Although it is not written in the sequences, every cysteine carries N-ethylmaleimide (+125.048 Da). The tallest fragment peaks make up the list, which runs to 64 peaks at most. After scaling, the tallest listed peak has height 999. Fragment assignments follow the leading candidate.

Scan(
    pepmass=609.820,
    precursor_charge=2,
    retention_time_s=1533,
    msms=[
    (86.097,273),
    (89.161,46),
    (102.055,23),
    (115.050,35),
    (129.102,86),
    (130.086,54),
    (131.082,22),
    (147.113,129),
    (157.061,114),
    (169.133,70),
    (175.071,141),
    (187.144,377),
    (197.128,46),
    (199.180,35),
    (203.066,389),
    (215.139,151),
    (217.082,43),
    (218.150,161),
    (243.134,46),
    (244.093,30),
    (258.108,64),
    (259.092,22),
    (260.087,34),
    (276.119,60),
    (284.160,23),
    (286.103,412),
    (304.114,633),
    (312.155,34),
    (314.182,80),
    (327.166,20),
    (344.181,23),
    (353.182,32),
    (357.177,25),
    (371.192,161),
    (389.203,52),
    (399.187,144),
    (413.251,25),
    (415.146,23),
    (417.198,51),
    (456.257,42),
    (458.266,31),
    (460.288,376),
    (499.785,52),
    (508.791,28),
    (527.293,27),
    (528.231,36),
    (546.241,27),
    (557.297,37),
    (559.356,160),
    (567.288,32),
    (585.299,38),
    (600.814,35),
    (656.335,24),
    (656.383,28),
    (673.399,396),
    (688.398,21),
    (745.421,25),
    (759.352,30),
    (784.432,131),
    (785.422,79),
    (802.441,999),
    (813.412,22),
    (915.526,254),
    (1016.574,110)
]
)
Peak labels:
147.113: y1 +K
218.150: y2 +A
460.288: y3 +K[+114.0429]
559.356: y4 +V
673.399: y5 +N
802.441: y6 +E
915.526: y7 +I
458.266: y7^2+
1016.574: y8 +T
508.791: y8^2+
203.066: b2 +SD
304.114: b3 +T
417.198: b4 +I
546.241: b5 +E
759.352: b7 +NV
129.102: y1-H2O
130.086: y1-NH3
784.432: y6-H2O
785.422: y6-NH3
499.785: y8-H2O^2+
557.297: y9-H2O^2+
286.103: b3-H2O
399.187: b4-H2O
528.231: b5-H2O
175.071: a2
276.119: a3
389.203: a4
600.814: prec-H2O^2+
187.144: int. TI-CO
197.128: int. TI-H2O
215.139: int. TI
217.082: int. DT
243.134: int. IE
244.093: int. EN
314.182: int. K[+114.0429]A
344.181: int. TIE
357.177: int. IEN
413.251: int. VK[+114.0429]A
456.257: int. NVK[+114.0429]
527.293: int. NVK[+114.0429]A
585.299: int. ENVK[+114.0429]
86.097: immonium L/I
102.055: immonium E
Peptide call: SDTIENVK[+114.0429]AK
How sure: firm, 99%
Modifications: a diglycine remnant of ubiquitin on K8 | Molecular formula: C50H87N15O20 | Theoretical neutral mass: 1217.6252 Da | Explained intensity: 88% | Backbone bonds with an ion: 8 of 9 | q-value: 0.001 | Measured neutral mass: 1217.625 Da | Cleavage: one end was not made by the enzyme | Order not fixed by the main ion series: S1-D2

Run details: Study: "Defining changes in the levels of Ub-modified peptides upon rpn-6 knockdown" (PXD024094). Organism of origin: Caenorhabditis elegans. Study of how proteasome loss changes ubiquitinated peptides in young adult Caenorhabditis elegans. Day-5 adult worms were fed control vector RNAi or rpn-6 RNAi, and diGly-modified peptides were enriched and quantified label-free. Conditions of this sample: material: whole worms; genotype: wild type; time: day 5 of adulthood; extract: diGly (K-ε-GG) peptide enrichment; treatment: rpn-6 RNAi. Enzyme: trypsin. Fragmentation by HCD; spectra measured on Q Exactive HF.